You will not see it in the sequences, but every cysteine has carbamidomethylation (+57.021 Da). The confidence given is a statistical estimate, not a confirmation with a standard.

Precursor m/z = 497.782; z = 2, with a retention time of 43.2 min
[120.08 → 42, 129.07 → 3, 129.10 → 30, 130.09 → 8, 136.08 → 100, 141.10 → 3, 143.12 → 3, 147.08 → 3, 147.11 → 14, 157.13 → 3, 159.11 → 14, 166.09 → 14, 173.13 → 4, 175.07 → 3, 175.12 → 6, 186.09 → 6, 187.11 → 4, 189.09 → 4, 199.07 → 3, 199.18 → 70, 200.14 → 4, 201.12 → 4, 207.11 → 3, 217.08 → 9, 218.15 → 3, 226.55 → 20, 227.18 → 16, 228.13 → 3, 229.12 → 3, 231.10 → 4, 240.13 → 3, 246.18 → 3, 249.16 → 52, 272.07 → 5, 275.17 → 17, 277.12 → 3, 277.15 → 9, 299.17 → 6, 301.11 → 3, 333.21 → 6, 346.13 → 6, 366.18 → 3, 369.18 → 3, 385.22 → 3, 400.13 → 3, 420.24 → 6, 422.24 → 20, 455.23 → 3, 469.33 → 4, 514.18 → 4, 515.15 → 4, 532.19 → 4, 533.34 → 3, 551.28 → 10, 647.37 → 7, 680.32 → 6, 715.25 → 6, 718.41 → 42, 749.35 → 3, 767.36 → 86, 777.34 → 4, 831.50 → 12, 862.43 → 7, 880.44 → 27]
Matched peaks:
y1: 147.11
y2: 246.18
y3: 333.21
y4: 420.24
y6: 647.37
y7: 718.41
y8: 831.50
b2: 277.15
y1-H2O: 129.10
y1-NH3: 130.09
a2: 249.16
int(LAN): 299.17
Imm-Y: 136.08
Top candidate: YLANLSSVK
Certainty: almost certain
Also possible: none
Modified residues: none; Formula: C45H75N11O14; Intensity explained: 38%; Cleavages seen: 7 of 8; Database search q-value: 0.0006; From protein: Hydrogenase, Fe-only (Ferpe_0862, H9UBT3); Protein's organism: Fervidobacterium pennivorans; Precursor neutral mass: 993.549 Da; Termini: one end was not made by the enzyme; Residues whose order the peaks leave open: N4-L5

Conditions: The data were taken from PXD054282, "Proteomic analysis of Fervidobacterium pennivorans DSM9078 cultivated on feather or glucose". Sample origin: Fervidobacterium pennivorans DSM 9078. Recorded for this sample: strain: DSM 9078; genome: CP003260. For digestion, trypsin was used. Spectra were acquired on Orbitrap Exploris 480.